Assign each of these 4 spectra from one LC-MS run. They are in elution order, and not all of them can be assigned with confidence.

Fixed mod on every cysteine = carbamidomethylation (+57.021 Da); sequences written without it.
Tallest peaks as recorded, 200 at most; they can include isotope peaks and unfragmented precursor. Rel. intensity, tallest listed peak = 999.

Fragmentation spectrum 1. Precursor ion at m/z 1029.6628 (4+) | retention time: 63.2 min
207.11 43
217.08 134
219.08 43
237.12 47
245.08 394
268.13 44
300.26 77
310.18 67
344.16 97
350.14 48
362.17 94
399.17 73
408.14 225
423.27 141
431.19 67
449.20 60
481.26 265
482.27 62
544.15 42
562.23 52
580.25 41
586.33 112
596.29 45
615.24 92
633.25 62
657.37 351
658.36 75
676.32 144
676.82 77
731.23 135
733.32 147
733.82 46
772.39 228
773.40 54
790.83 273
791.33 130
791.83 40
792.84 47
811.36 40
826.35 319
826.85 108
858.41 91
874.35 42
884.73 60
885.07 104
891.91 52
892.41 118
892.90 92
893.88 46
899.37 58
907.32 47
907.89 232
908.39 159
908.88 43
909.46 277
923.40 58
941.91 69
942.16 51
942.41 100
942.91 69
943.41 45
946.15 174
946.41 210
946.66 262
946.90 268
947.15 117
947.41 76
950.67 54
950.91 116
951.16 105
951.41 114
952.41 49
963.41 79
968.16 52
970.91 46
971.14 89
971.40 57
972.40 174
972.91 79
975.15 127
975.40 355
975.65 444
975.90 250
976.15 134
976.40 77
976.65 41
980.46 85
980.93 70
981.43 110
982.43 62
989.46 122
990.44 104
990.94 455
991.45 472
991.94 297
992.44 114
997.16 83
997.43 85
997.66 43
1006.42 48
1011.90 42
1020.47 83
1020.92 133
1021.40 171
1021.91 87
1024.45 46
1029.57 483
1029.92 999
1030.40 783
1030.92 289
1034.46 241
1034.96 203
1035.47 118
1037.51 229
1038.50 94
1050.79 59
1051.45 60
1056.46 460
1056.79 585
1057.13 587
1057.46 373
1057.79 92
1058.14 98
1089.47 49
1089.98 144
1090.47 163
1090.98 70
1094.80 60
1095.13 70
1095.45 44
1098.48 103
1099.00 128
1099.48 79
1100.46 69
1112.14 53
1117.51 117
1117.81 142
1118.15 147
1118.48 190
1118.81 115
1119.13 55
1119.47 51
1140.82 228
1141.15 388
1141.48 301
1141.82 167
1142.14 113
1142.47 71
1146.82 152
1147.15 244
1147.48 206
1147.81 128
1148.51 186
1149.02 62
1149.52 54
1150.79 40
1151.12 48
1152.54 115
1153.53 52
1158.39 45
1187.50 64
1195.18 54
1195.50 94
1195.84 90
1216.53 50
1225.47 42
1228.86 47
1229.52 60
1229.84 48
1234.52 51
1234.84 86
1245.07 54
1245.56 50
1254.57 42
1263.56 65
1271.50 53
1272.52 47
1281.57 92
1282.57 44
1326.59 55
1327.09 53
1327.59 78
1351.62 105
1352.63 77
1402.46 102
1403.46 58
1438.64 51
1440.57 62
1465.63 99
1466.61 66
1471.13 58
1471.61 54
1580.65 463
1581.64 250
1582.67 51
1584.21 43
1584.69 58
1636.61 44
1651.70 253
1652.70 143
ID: MS[+79.9663]PTYSSDPESSDYGHVQSPPSCTSPHQMYVDHYR[+6.0201]
Estimated probability: 60%
Other contenders: MSPTYSS[+79.9663]DPESSDYGHVQSPPSCTSPHQMYVDHYR[+6.0201] (10%); MSPT[+79.9663]YSSDPESSDYGHVQSPPSCTSPHQMYVDHYR[+6.0201] (5%); MSPTYS[+79.9663]SDPESSDYGHVQSPPSCTSPHQMYVDHYR[+6.0201] (5%)
The site of the modification is ambiguous.
Fragment annotation, assuming the first: 344.16 [int. PTY-H2O] | 362.17 [int. PTY] | 399.17 [b4-H3PO4] | 449.20 [int. PTYS] | 481.26 [y3] | 482.27 [y3 iso1] | 562.23 [b5-H3PO4] | 596.29 [y4] | 676.32 [y10++] | 676.82 [y10++ iso1] | 811.36 [y20+++] | 858.41 [y6] | 884.73 [y22+++] | 885.07 [y22+++ iso1] | 893.88 [y14++] | 942.41 [y15++] | 942.91 [y15++ iso1] | 943.41 [y15++ iso2] | 989.46 [y7] | 990.94 [y16++] | 991.45 [y16++ iso1] | 991.94 [y16++ iso2] | 992.44 [y16++ iso3] | 1034.46 [y17++] | 1034.96 [y17++ iso1] | 1035.47 [y17++ iso2] | 1056.46 [y27+++] | 1056.79 [y27+++ iso1] | 1057.13 [y27+++ iso2] | 1057.46 [y27+++ iso3] | 1089.47 [y18-H2O++] | 1089.98 [y18-NH3++] | 1094.80 [y28+++] | 1095.13 [y28+++ iso1] | 1098.48 [y18++] | 1117.51 [y8] | 1216.53 [y20++] | 1245.07 [y21++] | 1245.56 [y21++ iso1] | 1254.57 [y9] | 1326.59 [y22++] | 1327.09 [y22++ iso1] | 1327.59 [y22++ iso2] | 1351.62 [y10] | 1438.64 [y11] | 1471.13 [y25++] | 1580.65 [b29-H3PO4++] | 1584.21 [y27++]

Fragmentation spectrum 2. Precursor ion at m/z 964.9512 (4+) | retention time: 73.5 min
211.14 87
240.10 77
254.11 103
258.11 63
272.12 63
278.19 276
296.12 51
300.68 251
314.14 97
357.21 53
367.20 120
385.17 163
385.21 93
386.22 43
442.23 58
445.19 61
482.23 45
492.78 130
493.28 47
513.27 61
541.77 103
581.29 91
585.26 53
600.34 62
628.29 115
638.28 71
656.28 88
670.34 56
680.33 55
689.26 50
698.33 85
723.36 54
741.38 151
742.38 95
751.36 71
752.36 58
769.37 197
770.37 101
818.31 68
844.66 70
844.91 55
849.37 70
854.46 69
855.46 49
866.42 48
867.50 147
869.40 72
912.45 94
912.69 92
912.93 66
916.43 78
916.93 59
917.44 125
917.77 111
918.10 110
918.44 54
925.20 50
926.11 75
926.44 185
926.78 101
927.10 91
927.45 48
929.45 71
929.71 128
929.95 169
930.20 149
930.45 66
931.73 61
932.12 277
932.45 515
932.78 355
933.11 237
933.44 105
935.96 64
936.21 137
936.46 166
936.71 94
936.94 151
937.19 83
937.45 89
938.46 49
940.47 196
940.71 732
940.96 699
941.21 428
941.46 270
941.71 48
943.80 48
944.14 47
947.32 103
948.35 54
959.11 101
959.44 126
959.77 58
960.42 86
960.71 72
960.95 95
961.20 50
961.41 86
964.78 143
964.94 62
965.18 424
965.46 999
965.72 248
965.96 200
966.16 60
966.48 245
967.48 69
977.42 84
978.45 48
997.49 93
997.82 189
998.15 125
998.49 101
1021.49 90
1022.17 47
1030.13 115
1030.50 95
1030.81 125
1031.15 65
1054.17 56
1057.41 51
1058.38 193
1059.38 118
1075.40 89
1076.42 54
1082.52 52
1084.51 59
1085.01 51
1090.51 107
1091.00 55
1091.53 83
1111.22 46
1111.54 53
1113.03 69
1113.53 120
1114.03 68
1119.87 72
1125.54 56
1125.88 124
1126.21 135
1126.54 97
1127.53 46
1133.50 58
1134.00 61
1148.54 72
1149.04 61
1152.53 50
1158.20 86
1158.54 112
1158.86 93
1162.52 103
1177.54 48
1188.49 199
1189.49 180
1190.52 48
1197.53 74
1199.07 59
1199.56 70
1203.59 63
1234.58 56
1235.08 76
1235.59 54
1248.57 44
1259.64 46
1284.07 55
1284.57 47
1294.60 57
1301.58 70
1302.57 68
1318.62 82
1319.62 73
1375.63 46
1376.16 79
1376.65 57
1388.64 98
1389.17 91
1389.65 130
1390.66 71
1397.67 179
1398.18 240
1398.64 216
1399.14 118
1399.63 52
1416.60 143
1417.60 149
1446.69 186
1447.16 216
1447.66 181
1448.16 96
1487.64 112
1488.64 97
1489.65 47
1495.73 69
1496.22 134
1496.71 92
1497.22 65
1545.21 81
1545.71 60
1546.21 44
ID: LPSSPSEAPVPTQATAGPHFQGSASCPDTLTS[+79.9663]PCR[+6.0201]R[+6.0201]
Estimated probability: 50%
Other contenders: LPSSPSEAPVPTQATAGPHFQGSASCPDT[+79.9663]LTSPCR[+6.0201]R[+6.0201] (25%); LPSSPSEAPVPTQATAGPHFQGSASCPDTLT[+79.9663]SPCR[+6.0201]R[+6.0201] (10%)
The site of the modification is ambiguous.
Fragment annotation, assuming the first: 211.14 [b2] | 254.11 [int. PSS-H2O] | 272.12 [int. PSS] | 296.12 [int. PSE-H2O] | 300.68 [y4++] | 314.14 [int. PSE] | 357.21 [a4] | 367.20 [b4-H2O] | 385.17 [int. PSEA] | 385.21 [b4] | 386.22 [b4 iso1] | 482.23 [y7-H2O++] | 492.78 [y8-H3PO4++] | 493.28 [y8-H3PO4++ iso1] | 541.77 [y8++] | 581.29 [int. PSEAPV] | 600.34 [y4] | 670.34 [a7] | 680.33 [b7-H2O] | 698.33 [b7] | 741.38 [a8] | 742.38 [a8 iso1] | 751.36 [b8-H2O] | 752.36 [b8-H2O iso1] | 769.37 [b8] | 770.37 [b8 iso1] | 866.42 [b9] | 940.47 [prec-H3PO4++++] | 940.71 [prec-H3PO4++++ iso1] | 940.96 [prec-H3PO4++++ iso2] | 941.21 [prec-H3PO4++++ iso3] | 960.71 [prec-NH3++++] | 960.95 [prec-NH3++++ iso1] | 961.20 [prec-NH3++++ iso2] | 1030.13 [y28+++] | 1082.52 [y8] | 1084.51 [y19-H3PO4++] | 1085.01 [y19-H3PO4++ iso1] | 1113.03 [y20-H3PO4++] | 1113.53 [y20-H3PO4++ iso1] | 1114.03 [y20-H3PO4++ iso2] | 1133.50 [y19++] | 1134.00 [y19++ iso1] | 1148.54 [y21-H3PO4++] | 1149.04 [y21-H3PO4++ iso1] | 1158.20 [y32+++] | 1158.54 [y32+++ iso1] | 1158.86 [y32+++ iso2] | 1197.53 [y9] | 1199.07 [y22-H3PO4++] | 1199.56 [y22-H3PO4++ iso1] | 1234.58 [y23-H3PO4++] | 1235.08 [y23-H3PO4++ iso1] | 1235.59 [y23-H3PO4++ iso2] | 1248.57 [y35+++] | 1294.60 [y10] | 1397.67 [y26-H3PO4++] | 1446.69 [b15-NH3] | 1495.73 [y28-H3PO4++]

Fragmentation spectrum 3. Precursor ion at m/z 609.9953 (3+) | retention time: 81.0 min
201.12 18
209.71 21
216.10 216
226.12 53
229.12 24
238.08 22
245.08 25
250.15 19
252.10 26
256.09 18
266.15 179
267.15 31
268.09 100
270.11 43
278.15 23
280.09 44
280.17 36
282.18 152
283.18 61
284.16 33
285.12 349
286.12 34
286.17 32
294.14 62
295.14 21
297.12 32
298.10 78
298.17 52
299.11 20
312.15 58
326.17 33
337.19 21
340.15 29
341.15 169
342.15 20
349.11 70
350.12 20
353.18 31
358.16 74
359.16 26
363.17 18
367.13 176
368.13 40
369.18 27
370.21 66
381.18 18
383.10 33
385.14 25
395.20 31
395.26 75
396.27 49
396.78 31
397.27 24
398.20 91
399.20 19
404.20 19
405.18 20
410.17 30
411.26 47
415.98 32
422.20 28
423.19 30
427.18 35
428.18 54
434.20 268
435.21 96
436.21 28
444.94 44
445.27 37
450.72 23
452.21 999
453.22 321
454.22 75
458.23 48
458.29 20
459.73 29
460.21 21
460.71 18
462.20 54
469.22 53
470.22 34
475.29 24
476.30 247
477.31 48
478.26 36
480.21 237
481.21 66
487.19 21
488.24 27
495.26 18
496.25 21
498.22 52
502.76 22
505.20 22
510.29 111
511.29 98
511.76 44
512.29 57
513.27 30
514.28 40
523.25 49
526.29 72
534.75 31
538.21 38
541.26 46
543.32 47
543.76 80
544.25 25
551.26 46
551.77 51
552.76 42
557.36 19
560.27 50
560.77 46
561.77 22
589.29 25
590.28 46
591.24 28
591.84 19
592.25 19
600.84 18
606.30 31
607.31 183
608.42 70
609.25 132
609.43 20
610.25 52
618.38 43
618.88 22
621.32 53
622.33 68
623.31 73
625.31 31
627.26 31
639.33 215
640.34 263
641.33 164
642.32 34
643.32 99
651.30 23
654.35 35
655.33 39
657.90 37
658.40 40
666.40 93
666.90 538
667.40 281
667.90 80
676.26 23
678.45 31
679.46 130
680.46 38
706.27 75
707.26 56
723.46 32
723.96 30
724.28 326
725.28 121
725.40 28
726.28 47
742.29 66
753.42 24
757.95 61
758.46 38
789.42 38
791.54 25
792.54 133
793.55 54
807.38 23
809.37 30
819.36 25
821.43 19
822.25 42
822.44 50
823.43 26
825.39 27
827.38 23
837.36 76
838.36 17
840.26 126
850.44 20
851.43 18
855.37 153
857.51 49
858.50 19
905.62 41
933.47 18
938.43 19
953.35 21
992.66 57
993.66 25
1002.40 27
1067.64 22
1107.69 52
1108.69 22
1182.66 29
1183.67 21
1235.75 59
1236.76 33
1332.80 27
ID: SQS[+79.9663]LPGADSLLAK[+4.0251]PIDK[+4.0251]
Estimated probability: 98%
Fragment annotation: 216.10 [b2] | 226.12 [int. PGA] | 285.12 [b3-H3PO4] | 286.12 [b3-H3PO4 iso1] | 326.17 [int. PID] | 341.15 [int. PGAD] | 342.15 [int. PGAD iso1] | 383.10 [b3] | 396.78 [y7++] | 398.20 [b4-H3PO4] | 399.20 [b4-H3PO4 iso1] | 428.18 [int. PGADS] | 458.29 [y4-H2O] | 476.30 [y4] | 495.26 [b5-H3PO4] | 541.26 [int. PGADSL] | 618.38 [y12++] | 618.88 [y12++ iso1] | 623.31 [b7-H3PO4] | 657.90 [y13-H2O++] | 658.40 [y13-NH3++] | 666.90 [y13++] | 667.40 [y13++ iso1] | 667.90 [y13++ iso2] | 679.46 [y6] | 680.46 [y6 iso1] | 757.95 [y15-H3PO4++] | 758.46 [y15-H3PO4++ iso1] | 792.54 [y7] | 793.55 [y7 iso1] | 905.62 [y8] | 992.66 [y9] | 993.66 [y9 iso1] | 1107.69 [y10] | 1108.69 [y10 iso1] | 1235.75 [y12] | 1236.76 [y12 iso1] | 1332.80 [y13]

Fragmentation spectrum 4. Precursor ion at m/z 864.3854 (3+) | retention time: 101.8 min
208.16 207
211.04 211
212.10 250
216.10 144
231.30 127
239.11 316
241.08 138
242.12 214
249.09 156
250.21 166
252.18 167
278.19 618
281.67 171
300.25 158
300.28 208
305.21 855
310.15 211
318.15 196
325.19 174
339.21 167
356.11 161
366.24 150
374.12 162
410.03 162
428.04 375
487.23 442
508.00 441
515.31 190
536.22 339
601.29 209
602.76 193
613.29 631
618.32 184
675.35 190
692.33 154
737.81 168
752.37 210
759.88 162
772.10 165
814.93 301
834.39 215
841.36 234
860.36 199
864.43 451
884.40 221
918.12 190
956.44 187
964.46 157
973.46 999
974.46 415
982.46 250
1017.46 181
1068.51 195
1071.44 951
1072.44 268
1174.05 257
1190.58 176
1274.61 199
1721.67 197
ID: SMVS[+79.9663]PVPSPTGTISVPNSCPAS[+79.9663]PR[+6.0201]
Estimated probability: 30%
Other contenders: SMVSPVPS[+79.9663]PTGTISVPNSCPAS[+79.9663]PR[+6.0201] (30%); SMVSPVPSPTGTIS[+79.9663]VPNSCPAS[+79.9663]PR[+6.0201] (15%); SMVSPVPSPTGT[+79.9663]ISVPNSCPAS[+79.9663]PR[+6.0201] (10%)
The site of the modification is ambiguous.
Fragment annotation, assuming the first: 278.19 [y2] | 318.15 [b3] | 487.23 [y9-H3PO4++] | 515.31 [y5-H3PO4] | 536.22 [y9++] | 613.29 [y5] | 860.36 [y7] | 973.46 [y9-H3PO4] | 1071.44 [y9] | 1072.44 [y9 iso1]

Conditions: Sample species: Homo sapiens. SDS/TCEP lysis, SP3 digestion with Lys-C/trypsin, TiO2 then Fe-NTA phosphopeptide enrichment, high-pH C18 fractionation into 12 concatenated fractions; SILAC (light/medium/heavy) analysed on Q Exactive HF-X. Experimental condition: strain: Jurkat (CD22BBz CAR clone) co-incubated with NALM6; material: cells; time: 15 min co-incubation; extract: phosphopeptides (TiO2 and Fe-NTA enrichment); fraction: high pH fraction 5. Proteins were proteolysed with trypsin. The spectra come from Q Exactive HF-X, and fragmentation was by HCD.